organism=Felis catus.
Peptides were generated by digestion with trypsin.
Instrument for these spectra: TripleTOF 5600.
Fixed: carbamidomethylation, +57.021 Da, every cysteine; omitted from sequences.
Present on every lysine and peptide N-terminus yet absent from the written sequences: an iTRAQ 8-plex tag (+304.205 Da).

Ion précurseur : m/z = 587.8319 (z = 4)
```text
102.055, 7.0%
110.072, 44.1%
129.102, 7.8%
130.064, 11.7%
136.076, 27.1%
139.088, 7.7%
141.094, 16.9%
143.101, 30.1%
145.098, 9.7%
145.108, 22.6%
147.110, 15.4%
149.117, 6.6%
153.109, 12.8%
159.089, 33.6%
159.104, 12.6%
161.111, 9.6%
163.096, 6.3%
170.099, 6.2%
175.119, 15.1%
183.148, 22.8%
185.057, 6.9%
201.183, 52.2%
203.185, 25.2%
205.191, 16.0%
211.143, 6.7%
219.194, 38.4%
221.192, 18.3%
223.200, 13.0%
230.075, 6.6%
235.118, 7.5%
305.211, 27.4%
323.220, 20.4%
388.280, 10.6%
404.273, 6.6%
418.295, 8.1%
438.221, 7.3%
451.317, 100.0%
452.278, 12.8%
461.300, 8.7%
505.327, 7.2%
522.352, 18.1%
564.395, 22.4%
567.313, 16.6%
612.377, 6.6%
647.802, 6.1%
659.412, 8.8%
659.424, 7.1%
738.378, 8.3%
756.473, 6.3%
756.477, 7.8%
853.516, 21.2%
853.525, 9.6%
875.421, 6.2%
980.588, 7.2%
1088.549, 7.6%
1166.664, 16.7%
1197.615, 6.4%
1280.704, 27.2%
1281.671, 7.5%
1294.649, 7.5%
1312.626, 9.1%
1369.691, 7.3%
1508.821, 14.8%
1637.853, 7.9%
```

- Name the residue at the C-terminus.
  Lysine (K).

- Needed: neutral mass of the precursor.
  Applying (m/z − 1.00728) × 4 yields 2347.298 Da.

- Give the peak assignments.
  y1 = 451.317, y2 = 564.395, b4 = 980.588, b6 = 1166.664, b7 = 1280.704, b9 = 1508.821, b10 = 1637.853, immonium E = 102.055, tag ion = 305.211

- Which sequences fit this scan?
  1. KGGEADNLDEFLK [high]